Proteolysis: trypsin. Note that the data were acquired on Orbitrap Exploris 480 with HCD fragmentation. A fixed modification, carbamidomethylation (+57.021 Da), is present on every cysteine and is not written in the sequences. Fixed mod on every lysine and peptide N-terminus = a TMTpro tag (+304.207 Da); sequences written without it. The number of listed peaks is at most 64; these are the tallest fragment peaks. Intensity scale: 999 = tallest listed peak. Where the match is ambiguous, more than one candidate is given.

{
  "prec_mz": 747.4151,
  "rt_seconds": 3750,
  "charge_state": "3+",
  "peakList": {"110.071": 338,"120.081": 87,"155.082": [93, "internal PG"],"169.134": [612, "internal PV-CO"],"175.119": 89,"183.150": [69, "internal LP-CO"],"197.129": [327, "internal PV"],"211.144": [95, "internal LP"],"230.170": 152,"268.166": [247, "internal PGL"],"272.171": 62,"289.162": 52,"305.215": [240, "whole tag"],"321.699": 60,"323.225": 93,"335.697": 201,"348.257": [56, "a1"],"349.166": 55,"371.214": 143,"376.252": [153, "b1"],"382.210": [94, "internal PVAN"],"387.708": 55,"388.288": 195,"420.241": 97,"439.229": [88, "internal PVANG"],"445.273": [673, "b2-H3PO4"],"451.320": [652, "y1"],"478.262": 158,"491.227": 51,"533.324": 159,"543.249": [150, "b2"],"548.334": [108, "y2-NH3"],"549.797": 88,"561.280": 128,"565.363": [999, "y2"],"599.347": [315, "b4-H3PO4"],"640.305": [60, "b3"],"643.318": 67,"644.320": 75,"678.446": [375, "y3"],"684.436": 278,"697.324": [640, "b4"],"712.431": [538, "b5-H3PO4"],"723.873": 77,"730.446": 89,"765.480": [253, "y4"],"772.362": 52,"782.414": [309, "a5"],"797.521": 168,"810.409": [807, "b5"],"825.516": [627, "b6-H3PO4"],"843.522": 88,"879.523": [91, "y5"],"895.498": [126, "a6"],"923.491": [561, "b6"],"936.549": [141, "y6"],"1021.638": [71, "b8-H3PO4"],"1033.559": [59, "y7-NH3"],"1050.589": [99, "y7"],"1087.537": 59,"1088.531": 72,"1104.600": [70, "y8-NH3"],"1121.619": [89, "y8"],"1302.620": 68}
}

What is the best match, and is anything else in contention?
AS(ph)PGLLPVANGNSLNK
Reliability: firm, 99%
Next best: n/a

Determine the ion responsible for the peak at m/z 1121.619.
You are looking at y8 at m/z 1121.619, which corresponds to the last 8 residues (ANGNSLNK), charge 1+.

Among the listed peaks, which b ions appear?
b1, b2, b3, b4, b5 and b6.